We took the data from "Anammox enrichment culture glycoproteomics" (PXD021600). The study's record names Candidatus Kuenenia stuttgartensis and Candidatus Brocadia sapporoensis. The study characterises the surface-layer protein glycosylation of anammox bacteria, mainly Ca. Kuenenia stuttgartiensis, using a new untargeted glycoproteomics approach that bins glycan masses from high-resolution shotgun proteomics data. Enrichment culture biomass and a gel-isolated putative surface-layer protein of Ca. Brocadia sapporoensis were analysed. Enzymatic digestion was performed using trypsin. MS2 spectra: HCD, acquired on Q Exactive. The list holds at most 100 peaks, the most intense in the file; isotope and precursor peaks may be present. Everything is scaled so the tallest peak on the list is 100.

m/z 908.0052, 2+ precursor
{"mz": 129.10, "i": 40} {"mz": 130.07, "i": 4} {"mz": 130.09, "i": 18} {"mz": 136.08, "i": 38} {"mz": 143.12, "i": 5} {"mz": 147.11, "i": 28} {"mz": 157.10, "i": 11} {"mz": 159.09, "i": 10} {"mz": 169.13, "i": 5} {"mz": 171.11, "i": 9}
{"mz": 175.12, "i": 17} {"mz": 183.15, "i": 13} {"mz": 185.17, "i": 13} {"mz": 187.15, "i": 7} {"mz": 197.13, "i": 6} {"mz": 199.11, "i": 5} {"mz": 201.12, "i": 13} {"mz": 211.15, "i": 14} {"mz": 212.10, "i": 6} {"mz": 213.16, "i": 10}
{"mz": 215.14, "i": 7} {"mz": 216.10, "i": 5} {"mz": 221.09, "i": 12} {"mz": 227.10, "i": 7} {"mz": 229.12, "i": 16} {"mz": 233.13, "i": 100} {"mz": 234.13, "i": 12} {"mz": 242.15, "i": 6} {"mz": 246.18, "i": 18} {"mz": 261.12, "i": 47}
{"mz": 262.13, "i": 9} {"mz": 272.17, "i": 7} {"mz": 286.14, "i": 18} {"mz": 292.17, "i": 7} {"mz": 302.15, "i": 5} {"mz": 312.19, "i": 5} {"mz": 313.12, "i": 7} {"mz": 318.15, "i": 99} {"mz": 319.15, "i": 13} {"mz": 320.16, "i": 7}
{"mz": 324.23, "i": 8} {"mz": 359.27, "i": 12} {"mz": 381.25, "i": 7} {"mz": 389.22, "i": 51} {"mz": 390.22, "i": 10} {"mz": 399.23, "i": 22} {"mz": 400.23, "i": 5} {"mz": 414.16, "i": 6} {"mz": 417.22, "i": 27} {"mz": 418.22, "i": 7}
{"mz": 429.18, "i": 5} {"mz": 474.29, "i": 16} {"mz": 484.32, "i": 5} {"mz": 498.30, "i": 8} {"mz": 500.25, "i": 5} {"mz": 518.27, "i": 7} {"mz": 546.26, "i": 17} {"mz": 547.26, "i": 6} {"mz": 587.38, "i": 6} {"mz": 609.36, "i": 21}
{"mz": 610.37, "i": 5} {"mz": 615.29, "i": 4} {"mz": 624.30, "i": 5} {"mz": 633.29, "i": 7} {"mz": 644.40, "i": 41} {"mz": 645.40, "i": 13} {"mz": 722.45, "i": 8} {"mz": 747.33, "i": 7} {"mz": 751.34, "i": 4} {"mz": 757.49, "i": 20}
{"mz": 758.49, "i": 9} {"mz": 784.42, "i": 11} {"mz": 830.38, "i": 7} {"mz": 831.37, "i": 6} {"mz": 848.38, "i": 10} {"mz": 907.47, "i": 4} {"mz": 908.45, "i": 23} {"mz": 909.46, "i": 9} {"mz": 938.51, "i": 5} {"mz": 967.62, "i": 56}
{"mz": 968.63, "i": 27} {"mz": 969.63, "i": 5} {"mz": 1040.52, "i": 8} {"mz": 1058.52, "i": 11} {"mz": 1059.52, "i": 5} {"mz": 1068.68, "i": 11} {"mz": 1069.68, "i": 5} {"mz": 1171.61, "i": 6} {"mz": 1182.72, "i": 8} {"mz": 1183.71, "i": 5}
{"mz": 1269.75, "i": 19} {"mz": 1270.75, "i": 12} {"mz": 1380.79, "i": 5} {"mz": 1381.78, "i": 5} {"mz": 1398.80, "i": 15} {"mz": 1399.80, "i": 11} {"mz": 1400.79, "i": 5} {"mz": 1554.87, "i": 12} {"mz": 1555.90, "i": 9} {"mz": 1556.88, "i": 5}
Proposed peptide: PYGVESNTPIIGLDLVK, 99%
Modifications: none
Precursor error: +7.3 ppm
Cleavages seen: 14 of 16
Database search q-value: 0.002
Peptide ends: one end was not made by the enzyme
Order taken from the database: P1-Y2, P9-I10
Fragment matches: 147.11: y1 +K; 246.18: y2 +V; 359.27: y3 +L; 474.29: y4 +D; 587.38: y5 +L; 644.40: y6 +G; 757.49: y7 +I; 967.62: y9 +PI; 484.32: y9 2+; 1068.68: y10 +T; 1182.72: y11 +N; 1269.75: y12 +S; 1398.80: y13 +E; 1554.87: y15 +GV; 261.12: b2 +PY; 318.15: b3 +G; 417.22: b4 +V; 546.26: b5 +E; 633.29: b6 +S; 747.33: b7 +N; 848.38: b8 +T; 1058.52: b10 +PI; 1171.61: b11 +I; 129.10: y1-H2O; 130.09: y1-NH3; 1380.79: y13-H2O; 830.38: b8-H2O; 1040.52: b10-H2O; 233.13: a2; 389.22: a4; 518.27: a5; 143.12: internal IG-CO; 157.10: internal GV; 171.11: internal IG; 183.15: internal PI-CO; 185.17: internal LV-CO; 199.11: internal TP; 201.12: internal VE-CO; 211.15: internal PI; 213.16: internal LV; 216.10: internal NT; 221.09: internal YG; 229.12: internal VE; 286.14: internal GVE; 312.19: internal TPI; 320.16: internal YGV; 324.23: internal PII; 381.25: internal PIIG; 399.23: internal IGLD; 609.36: internal PIIGLD; 136.08: immonium Y; 234.13: a2 isotope; 262.13: b2 isotope; 319.15: b3 isotope; 390.22: a4 isotope; 400.23: internal IGLD isotope; 418.22: b4 isotope; 547.26: b5 isotope; 610.37: internal PIIGLD isotope; 645.40: y6 isotope; 758.49: y7 isotope; 968.63: y9 isotope; 969.63: y9 2nd isotope; 1059.52: b10 isotope; 1069.68: y10 isotope; 1183.71: y11 isotope; 1270.75: y12 isotope; 1399.80: y13 isotope; 1400.79: y13 2nd isotope